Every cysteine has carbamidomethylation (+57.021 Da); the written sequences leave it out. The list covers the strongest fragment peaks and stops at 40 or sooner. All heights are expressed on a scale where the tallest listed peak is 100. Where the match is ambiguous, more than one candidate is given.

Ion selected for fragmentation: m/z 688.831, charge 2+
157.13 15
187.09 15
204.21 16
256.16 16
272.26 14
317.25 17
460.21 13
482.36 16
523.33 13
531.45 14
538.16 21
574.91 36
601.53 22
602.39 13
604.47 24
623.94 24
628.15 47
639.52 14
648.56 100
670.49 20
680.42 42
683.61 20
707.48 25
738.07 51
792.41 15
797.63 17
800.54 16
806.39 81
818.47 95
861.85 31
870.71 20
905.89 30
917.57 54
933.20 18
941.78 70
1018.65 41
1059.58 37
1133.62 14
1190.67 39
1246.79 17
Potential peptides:
1. GEGDTVESGEVIGK (prob. 99%)
Modified residues: none
Bond coverage: 7 of 13
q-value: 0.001
Observed mass: 1375.647 Da
Residues the ladder does not order: G1-E2, E7-V11, G13-K14
Identified fragments: 204.21 -> y2; 317.25 -> y3; 818.47 -> y8; 917.57 -> y9; 1018.65 -> y10; 1133.62 -> y11; 1190.67 -> y12; 187.09 -> b2; 460.21 -> b5; 800.54 -> y8-H2O; 670.49 -> b7-H2O; 531.45 -> a6

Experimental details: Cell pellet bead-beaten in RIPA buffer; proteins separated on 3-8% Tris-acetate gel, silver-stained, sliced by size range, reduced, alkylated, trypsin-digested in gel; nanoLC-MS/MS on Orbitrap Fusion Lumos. Sample details: run type: fraction series; organism: Candidatus Nanohaloarchaeum antarcticus with Halorubrum lacusprofundi (enrichment co-culture); material: cells (whole cell protein extract); extract: SDS-PAGE gel slice, in-gel trypsin digest; fraction: gel slice 52-95 kDa. Digested with trypsin. The experiment used Orbitrap Fusion Lumos as its mass spectrometer. Fragment tolerance: 0.5 m/z.